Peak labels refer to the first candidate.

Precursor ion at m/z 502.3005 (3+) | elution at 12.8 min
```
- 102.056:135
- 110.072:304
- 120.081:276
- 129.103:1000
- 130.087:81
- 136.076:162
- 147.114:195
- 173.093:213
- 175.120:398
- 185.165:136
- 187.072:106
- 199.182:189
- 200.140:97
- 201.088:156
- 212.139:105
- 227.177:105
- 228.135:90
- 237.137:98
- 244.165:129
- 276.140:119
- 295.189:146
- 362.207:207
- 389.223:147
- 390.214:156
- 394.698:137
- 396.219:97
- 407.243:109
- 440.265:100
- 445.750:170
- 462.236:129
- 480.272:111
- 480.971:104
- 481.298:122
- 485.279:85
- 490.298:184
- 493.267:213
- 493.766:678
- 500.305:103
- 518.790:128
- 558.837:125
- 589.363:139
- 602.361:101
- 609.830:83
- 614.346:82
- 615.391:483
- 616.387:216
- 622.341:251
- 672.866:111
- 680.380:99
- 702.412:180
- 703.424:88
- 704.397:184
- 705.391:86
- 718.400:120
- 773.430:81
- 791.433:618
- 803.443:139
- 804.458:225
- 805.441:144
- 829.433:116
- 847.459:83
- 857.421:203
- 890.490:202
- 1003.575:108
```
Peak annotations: 129.103 -> y1-H2O, 130.087 -> y1-NH3, 147.114 -> y1, 173.093 -> y4-NH3 2+, 212.139 -> b2-CH4SO, 237.137 -> y5-NH3 2+, 276.140 -> b2, 295.189 -> y6 2+, 362.207 -> y4, 389.223 -> b3, 396.219 -> y8 2+, 445.750 -> y9 2+, 485.279 -> b4-NH3, 490.298 -> y5, 558.837 -> y11 2+, 589.363 -> y6, 615.391 -> b5, 704.397 -> y7, 773.430 -> y8-H2O, 791.433 -> y8, 890.490 -> y9, 1003.575 -> y10
Match: M(+15.99)KIILVSDVKGTGK (99%)
Formula: C66H121N17O20S
Calculated mass: 1503.8695 Da
Precursor error: +6.8 ppm
Matched intensity: 42%
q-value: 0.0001
Protein: Large ribosomal subunit protein bL9 (rplI, A0A8S0Y1P9)
Residues: 1-14
Taxon: Acididesulfobacillus acetoxydans
Residues whose order the peaks leave open: M1-K2, G11-G13

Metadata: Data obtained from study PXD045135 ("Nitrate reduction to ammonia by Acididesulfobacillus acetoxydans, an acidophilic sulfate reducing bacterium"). The sample derives from Acididesulfobacillus acetoxydans. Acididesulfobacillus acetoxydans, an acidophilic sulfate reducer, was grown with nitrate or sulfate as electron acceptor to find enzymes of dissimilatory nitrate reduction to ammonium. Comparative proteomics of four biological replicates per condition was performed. Sample details: strain: DSM 29876; material: cells; medium: anoxic basal medium with glycerol and yeast extract; time: mid-exponential phase; treatment: sulfate as electron acceptor (20 mM sulfate). Enzyme: trypsin. These are HCD spectra acquired on Orbitrap Exploris 480.